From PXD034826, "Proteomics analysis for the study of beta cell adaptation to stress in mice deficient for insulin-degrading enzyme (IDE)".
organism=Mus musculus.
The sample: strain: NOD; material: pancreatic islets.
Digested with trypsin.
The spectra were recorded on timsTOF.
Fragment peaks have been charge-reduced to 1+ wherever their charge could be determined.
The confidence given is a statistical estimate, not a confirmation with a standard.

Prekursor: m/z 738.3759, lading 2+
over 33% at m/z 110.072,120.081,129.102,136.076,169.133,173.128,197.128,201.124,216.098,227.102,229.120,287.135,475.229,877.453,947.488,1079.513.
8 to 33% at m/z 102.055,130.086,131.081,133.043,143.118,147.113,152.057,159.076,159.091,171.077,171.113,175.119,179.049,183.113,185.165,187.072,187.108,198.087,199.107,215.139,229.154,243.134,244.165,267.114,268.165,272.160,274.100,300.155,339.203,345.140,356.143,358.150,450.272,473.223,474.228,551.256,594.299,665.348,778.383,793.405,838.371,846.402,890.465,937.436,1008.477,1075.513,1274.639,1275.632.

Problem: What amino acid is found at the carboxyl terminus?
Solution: Arginine (R).

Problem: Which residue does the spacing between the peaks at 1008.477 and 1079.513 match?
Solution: The gap comes to 71.036. The residue that fits is alanine (A), residue mass 71.037.

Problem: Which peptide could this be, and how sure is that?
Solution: {"VTPVAAVQ[+0.9840]DGFTNR": "95%"}

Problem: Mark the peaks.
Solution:
m/z 175.12: y1 +R
m/z 594.30: y5
m/z 838.37: y7 +Q[+0.9840]D
m/z 937.44: y8 +V
m/z 1008.48: y9 +A
m/z 1079.51: y10 +A
m/z 1275.63: y12 +PV
m/z 201.12: b2 +VT
m/z 183.11: b2-H2O
m/z 450.27: b5-H2O
m/z 173.13: a2
m/z 268.17: int(PVA)
m/z 300.16: int(AVQ[+0.9840])
m/z 339.20: int(PVAA)
m/z 120.08: immonium F

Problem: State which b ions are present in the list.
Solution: b2.

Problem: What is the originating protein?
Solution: Secretogranin-3 (Scg3, P47867), residues 233 to 246.